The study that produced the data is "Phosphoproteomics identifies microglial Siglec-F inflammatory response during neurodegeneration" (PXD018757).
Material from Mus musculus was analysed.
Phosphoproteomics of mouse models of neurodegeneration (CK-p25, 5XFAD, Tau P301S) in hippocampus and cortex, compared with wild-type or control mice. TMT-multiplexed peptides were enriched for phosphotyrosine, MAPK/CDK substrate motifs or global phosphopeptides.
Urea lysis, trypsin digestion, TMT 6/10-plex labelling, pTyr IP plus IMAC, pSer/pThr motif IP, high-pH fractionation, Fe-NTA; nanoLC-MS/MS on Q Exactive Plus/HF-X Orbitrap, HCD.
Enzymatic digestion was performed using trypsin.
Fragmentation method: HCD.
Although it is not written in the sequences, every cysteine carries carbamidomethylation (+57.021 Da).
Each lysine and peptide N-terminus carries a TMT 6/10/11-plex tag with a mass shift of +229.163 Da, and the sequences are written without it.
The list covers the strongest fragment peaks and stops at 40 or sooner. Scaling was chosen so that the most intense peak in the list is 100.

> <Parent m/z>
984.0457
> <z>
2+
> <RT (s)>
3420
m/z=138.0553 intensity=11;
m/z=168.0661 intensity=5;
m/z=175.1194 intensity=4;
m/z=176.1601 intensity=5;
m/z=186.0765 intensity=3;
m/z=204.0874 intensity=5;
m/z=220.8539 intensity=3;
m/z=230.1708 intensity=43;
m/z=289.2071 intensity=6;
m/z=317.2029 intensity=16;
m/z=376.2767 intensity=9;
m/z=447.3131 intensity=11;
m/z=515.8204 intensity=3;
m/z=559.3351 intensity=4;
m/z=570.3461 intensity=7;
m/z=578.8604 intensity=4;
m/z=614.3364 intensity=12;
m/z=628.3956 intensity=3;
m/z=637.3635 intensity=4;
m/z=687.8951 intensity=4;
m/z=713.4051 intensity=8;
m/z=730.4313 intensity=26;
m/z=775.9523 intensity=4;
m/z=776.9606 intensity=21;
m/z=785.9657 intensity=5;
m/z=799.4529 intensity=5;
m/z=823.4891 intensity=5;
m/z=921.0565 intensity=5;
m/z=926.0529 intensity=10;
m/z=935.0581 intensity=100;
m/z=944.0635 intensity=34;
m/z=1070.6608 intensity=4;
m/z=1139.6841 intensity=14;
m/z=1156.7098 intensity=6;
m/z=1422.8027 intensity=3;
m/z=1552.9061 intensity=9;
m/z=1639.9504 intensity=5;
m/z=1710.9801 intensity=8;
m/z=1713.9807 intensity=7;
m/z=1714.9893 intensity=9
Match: SPAEVKS(ph)PGEAK, 0.99
Modified residues: phosphorylation on S7 | Monoisotopic mass: 1966.0745 Da | Error: +1.2 ppm | Bonds covered: 7 of 11 | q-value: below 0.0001 | Source protein: Neurofilament heavy polypeptide (Nefh, P19246) | Residues the ladder does not order: P2-E4, P8-E10
Interpreted peaks:
- tag ion, 230.1708
- a1, 289.2071
- b1, 317.2029
- y1, 376.2767
- y2, 447.3131
- y3-NH3, 559.3351
- b7-H3PO4^2+, 570.3461
- y7-H3PO4^2+, 578.8604
- b4, 614.3364
- y8-H3PO4^2+, 628.3956
- b5, 713.4051
- y5, 730.4313
- y11-H3PO4^2+, 776.9606
- y6-H3PO4, 799.4529
- precursor-H3PO4^2+, 935.0581
- b6, 1070.6608
- b7-H3PO4, 1139.6841
- y7-H3PO4, 1156.7098
- b10-H3PO4, 1422.8027
- y11-H3PO4, 1552.9061